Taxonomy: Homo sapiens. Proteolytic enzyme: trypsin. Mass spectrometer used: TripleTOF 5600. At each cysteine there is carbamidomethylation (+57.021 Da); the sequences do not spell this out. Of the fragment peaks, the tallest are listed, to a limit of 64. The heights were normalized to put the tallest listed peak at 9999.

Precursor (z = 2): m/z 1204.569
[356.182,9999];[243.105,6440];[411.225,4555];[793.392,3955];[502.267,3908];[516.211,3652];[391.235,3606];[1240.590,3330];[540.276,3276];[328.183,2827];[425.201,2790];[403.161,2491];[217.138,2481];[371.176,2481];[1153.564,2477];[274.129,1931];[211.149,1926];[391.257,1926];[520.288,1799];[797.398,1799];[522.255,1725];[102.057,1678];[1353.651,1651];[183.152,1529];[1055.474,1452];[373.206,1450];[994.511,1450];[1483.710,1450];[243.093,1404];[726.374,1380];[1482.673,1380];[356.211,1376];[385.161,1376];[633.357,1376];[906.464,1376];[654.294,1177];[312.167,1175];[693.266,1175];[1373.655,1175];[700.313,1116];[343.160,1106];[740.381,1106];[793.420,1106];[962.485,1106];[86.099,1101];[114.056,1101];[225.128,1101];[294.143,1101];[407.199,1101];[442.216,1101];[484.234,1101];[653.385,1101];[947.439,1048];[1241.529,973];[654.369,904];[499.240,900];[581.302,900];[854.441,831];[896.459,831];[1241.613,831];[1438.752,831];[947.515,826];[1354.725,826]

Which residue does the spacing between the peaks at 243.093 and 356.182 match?
They sit 113.089 apart, and that matches leucine or isoleucine (L/I) (residue mass 113.084).

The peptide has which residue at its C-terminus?
It is lysine (K).

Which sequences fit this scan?
(+42.01)-AELCPLAEELSCSICLEPFK (confidence 0.99)

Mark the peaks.
* 391.235 = y3
* 633.357 = y5
* 793.392 = y6
* 906.464 = y7
* 1240.590 = y10
* 1353.651 = y11
* 1482.673 = y12
* 114.056 = b1
* 243.093 = b2
* 356.182 = b3
* 516.211 = b4
* 797.398 = b7
* 1055.474 = b9
* 502.267 = y4-H2O
* 328.183 = a3
* 371.176 = internal LCP
* 403.161 = internal ELC
* 411.225 = internal PLAE
* 442.216 = internal CPLA
* 86.099 = immonium L/I